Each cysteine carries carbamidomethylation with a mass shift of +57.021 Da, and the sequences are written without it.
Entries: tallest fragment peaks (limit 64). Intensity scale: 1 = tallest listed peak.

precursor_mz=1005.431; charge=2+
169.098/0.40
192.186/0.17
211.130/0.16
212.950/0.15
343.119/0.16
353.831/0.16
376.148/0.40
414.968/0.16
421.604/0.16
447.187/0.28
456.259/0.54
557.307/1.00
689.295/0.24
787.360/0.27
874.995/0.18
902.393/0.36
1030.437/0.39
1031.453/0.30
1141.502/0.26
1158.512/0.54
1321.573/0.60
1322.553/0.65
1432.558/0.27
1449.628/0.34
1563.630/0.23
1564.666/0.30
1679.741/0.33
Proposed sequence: APYDNQYQQDDDTPSPR, probability 0.99
Molecular formula: C84H120N24O34
Calculated mass: 2008.8399 Da
Explained intensity: 58%
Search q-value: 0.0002
Termini: one end was not made by the enzyme
Order taken from the database: A1-P2, Y3-D4, P14-R17
Annotated peaks: b2 169.10; b4 447.19; y4 456.26; y5 557.31; b6 689.30; y7 787.36; y8 902.39; y9 1030.44; y10-NH3 1141.50; y10 1158.51; y11 1321.57; y12 1449.63

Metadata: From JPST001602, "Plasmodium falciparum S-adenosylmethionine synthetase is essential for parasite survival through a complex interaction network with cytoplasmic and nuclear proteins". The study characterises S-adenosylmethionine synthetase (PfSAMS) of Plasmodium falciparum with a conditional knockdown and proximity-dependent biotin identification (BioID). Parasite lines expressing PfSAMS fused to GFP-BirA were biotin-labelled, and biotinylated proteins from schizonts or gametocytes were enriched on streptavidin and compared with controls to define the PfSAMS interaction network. Recorded for this sample: organism: Plasmodium falciparum; strain: NF54; extract: streptavidin pull-down of biotinylated proteins; method: nanoLC-MS/MS Orbitrap Exploris 480 DDA positive mode. The peptides come from proteins digested with trypsin. Ions fragmented via HCD.